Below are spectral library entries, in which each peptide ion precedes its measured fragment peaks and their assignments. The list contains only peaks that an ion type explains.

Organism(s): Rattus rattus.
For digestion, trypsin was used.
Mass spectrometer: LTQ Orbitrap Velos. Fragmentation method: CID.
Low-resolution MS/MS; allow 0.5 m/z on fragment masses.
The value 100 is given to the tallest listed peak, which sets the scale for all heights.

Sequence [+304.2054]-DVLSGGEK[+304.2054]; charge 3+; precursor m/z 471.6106
226.3=9 (y1^2)
319.2=19 (y3^2)
347.7=42 (y4^2)
351.3=19 (b4-H2O^2)
360.1=37 (b4^2)
379.9=67 (b5-H2O^2)
391.3=92 (y5^2)
408.3=11 (b6-H2O^2)
417.4=51 (b6^2)
420.3=24 (b1)
451.4=14 (y1)
481.9=22 (b7^2)
519.3=78 (b2)
520.3=10 (b2 13C)
580.3=41 (y2)
632.4=100 (b3)
633.4=16 (b3 13C)
637.4=51 (y3)
638.4=8 (y3 13C)
694.5=24 (y4)
701.4=9 (b4-H2O)
719.5=46 (b4)
720.5=11 (b4 13C)
776.5=19 (b5)
777.5=7 (b5 13C)
781.5=22 (y5)
833.6=10 (b6)
Conf.: secure, 99%

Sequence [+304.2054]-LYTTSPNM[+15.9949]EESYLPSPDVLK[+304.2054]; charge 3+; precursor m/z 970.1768
418.4=5 (b1)
438.5=3 (y5^2)
451.4=4 (y1)
530.5=14 (y7^2)
564.4=3 (y2)
581.4=6 (b2)
582.4=1 (b2 13C)
587.1=4 (y8^2)
663.6=2 (y3)
682.5=3 (b3)
735.1=3 (b10-H2O^2)
743.9=12 (b10^2)
778.6=21 (y4)
779.5=3 (y4 13C)
783.6=7 (b4)
784.6=2 (b4 13C)
787.6=6 (b11^2)
860.2=54 (b12-H2O^2)
869.0=4 (b12^2)
870.6=11 (b5)
871.6=4 (b5 13C)
875.7=8 (y5)
876.6=4 (y5 13C)
916.8=5 (b13-H2O^2)
925.8=27 (b13^2)
1041.7=2 (y7-H2O)
1042.7=1 (y7-H2O 13C)
1059.7=100 (y7)
1060.7=45 (y7 13C)
1172.8=5 (y8)
1173.8=4 (y8 13C)
1228.7=2 (b8)
1736.8=3 (b12)
1737.7=2 (b12 13C)
1849.9=12 (b13)
1850.9=8 (b13 13C)
Conf.: secure, 99%